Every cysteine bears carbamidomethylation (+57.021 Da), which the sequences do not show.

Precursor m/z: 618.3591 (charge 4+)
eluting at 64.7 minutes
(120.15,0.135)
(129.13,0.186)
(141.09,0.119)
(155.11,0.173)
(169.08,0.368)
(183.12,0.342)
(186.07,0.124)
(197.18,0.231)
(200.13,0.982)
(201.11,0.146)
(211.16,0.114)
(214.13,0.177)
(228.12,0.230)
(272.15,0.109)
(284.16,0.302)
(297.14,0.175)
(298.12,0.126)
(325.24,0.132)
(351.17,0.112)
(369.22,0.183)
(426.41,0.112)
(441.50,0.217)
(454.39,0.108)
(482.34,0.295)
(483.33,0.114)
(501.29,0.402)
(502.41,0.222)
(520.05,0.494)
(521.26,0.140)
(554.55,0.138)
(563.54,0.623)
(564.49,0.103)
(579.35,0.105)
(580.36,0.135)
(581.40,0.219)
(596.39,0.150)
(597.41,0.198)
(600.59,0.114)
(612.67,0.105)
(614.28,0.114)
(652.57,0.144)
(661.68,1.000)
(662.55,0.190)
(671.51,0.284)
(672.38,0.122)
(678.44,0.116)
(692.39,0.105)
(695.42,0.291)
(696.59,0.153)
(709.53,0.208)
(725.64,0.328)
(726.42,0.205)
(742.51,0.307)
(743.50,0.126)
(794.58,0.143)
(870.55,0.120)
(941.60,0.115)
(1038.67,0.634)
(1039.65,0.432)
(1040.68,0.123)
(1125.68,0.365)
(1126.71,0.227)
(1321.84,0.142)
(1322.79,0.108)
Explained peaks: y4 (501.29), y6 (671.51), y7 (742.51), y8 (870.55), y9 (941.60), y10 (1038.67), y10(2+) (520.05), y11 (1125.68), y11(2+) (563.54), y13 (1321.84), y13(2+) (661.68), y13(3+) (441.50), y15(2+) (725.64), b2 (228.12), b3 (325.24), b6 (596.39), b7 (709.53), y1-18 (129.13), y5-17 (597.41), y13-18(2+) (652.57), b2-17 (211.16), b6-17 (579.35), a2 (200.13), y6+i (672.38), y7+i (743.50), y10+i (1039.65), y11+i (1126.71), y13+i (1322.79)
Best candidate: NLPISALVNVGAPVSPAQAGLPTRK 0.99
Modified residues: none
Molecular formula: C110H188N32O32
Theoretical neutral mass: 2469.4067 Da
Matched intensity: 58%
Neutral mass: 2469.407 Da
Order taken from the database: N1-L2, I4-A6, V8-V10, G11-A12, P13-V14, G20-L21, P22-K25

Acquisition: The sample originates from Mus musculus. Peptides were produced with trypsin as the protease. MS2 resolution: low (0.5 m/z tolerance).